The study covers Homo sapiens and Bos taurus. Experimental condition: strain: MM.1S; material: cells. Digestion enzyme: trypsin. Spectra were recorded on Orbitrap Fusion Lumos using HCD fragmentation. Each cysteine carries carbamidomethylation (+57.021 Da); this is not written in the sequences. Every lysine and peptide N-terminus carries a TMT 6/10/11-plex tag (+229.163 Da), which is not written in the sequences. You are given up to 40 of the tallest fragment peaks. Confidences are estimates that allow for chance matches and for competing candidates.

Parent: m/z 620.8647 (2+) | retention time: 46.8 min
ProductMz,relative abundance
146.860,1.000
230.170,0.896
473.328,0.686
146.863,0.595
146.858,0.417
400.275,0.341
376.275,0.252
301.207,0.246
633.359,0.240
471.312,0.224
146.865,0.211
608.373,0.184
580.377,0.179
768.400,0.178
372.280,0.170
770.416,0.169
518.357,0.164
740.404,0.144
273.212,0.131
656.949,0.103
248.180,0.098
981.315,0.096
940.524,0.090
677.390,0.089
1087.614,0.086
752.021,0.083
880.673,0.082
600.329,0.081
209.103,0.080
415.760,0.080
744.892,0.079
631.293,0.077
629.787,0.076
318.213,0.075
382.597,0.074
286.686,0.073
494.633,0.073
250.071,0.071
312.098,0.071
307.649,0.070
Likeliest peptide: AVAHCPK, probability 0.99
Monoisotopic mass: 1239.7164 Da
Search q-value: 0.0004
Precursor neutral mass: 1239.715 Da
Interpreted peaks: 230.170 [tag ion]; 273.212 [a1]; 301.207 [b1]; 372.280 [a2]; 376.275 [y1]; 400.275 [b2]; 471.312 [b3]; 473.328 [y2]; 580.377 [a4]; 608.373 [b4]; 633.359 [y3]; 740.404 [a5]; 768.400 [b5]; 770.416 [y4]; 940.524 [y6]